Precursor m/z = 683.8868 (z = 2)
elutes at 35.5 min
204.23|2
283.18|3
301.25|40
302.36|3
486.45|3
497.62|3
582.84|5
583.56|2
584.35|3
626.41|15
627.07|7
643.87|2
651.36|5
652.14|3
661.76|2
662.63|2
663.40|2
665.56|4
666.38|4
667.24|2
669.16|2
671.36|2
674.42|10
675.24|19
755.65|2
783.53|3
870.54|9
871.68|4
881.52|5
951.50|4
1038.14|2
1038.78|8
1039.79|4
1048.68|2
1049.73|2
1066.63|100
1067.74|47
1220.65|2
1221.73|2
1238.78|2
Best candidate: DTIRPSISPVPGK
Conf.: 99%
PTMs: none
Error: -1.9 ppm
Matched intensity: 79%
Backbone bonds with an ion: 8 of 12
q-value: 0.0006
Neutral mass: 1365.759 Da
Labelled peaks:
- 204.23: y2
- 301.25: y3
- 584.35: y6
- 881.52: y9
- 626.41: y12++
- 486.45: b4
- 583.56: b5
- 783.53: b7
- 870.54: b8
- 1066.63: b10
- 1220.65: b12
- 283.18: y3-H2O
- 1048.68: b10-H2O
- 1038.78: a10
- 675.24: prec-H2O++
- 871.68: b8 13C
- 1067.74: b10 13C
- 1221.73: b12 13C

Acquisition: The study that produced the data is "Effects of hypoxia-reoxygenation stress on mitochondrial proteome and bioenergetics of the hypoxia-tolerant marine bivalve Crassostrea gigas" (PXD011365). Sample: Magallana gigas. Sample conditions: material: gill mitochondria. enzyme=trypsin. Spectra were acquired by CID fragmentation. Fragment tolerance: 0.5 m/z.